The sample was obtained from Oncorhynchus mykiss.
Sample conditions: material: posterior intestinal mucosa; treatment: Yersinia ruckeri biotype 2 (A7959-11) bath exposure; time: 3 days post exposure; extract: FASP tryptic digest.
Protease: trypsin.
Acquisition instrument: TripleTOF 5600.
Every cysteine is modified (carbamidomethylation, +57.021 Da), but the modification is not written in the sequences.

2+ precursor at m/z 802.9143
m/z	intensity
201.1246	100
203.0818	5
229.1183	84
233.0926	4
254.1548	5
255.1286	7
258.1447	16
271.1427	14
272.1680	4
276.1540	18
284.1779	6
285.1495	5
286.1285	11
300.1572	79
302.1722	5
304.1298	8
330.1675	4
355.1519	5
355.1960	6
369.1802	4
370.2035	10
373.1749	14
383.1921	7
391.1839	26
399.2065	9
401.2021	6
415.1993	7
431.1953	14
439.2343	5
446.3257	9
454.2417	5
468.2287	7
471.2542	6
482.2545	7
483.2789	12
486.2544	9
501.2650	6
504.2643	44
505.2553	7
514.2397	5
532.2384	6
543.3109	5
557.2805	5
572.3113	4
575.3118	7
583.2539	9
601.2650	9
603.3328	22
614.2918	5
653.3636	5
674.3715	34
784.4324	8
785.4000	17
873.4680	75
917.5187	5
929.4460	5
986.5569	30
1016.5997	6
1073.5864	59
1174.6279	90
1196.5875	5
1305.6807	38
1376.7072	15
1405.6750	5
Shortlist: {"DLAMTSLAQAVLDEK": "99%"}
Calculated monoisotopic mass: 1603.8127 Da; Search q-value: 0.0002; Protein match: ATP synthase subunit b (LOC110492600, A0A8K9UP55); Position in protein: 141-155; Precursor neutral mass: 1603.814 Da
Matched peaks: a2 201.1246; b2 229.1183; y2-H2O 258.1447; y2 276.1540; b3 300.1572; TSL internal 302.1722; AMT internal 304.1298; y3-H2O 373.1749; y3 391.1839; b4 431.1953; y4-H2O 486.2544; y4 504.2643; b5-H2O 514.2397; b5 532.2384; b6-H2O 601.2650; y5 603.3328; y6 674.3715; y7-H2O 784.4324; b8-H2O 785.4000; y8 873.4680; y9 986.5569; y10 1073.5864; y11 1174.6279; y12 1305.6807; y13 1376.7072